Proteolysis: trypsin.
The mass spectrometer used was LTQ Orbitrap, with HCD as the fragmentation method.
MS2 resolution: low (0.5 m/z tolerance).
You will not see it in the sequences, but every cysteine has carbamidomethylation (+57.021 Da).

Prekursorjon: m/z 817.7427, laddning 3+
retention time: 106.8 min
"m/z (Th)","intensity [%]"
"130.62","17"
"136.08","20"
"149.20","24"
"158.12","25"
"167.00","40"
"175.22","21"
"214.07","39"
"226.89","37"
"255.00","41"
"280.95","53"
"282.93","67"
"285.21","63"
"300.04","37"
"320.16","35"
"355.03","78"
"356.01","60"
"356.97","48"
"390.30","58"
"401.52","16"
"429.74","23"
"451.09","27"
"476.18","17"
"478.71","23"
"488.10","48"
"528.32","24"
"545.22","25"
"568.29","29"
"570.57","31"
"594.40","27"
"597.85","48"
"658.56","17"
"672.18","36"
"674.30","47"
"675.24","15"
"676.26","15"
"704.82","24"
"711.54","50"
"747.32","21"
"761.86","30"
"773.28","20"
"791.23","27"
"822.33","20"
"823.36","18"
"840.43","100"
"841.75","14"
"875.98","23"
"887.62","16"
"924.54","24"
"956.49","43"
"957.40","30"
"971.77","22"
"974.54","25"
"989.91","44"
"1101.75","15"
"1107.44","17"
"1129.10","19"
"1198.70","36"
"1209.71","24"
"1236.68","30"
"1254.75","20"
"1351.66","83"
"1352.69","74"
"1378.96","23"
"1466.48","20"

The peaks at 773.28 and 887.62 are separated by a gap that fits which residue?
The residue mass of asparagine (N) is 114.04, which matches the gap of 114.34.

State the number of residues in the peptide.
The peptide has 21 residues.

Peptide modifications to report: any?
No.

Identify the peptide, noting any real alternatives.
VAESRDDNSVYDLFELVQVPR (prob. 99%)

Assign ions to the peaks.
y1 at 175.22 | y6 at 711.54 | y7 at 840.43 | y11 at 1378.96 | b3 at 300.04 | b6 at 658.56 | b7 at 773.28 | b8 at 887.62 | b9 at 974.54 | b9^2+ at 488.10 | b11 at 1236.68 | b12 at 1351.66 | y1-NH3 at 158.12 | b9-H2O at 956.49 | b10-H2O^2+ at 528.32 | imm. Y at 136.08 | b9-H2O iso1 at 957.40 | b12 iso1 at 1352.69

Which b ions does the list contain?
b3, b6, b7, b8, b9, b11 and b12.

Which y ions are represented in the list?
y1, y6, y7 and y11.

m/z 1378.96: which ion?
The peak at m/z 1378.96 comes from y11, that is, the last 11 residues (YDLFELVQVPR), charge 1+.

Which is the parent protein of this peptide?
Thrombospondin-1 (thbs1b, F1QL35), residues 20 to 40.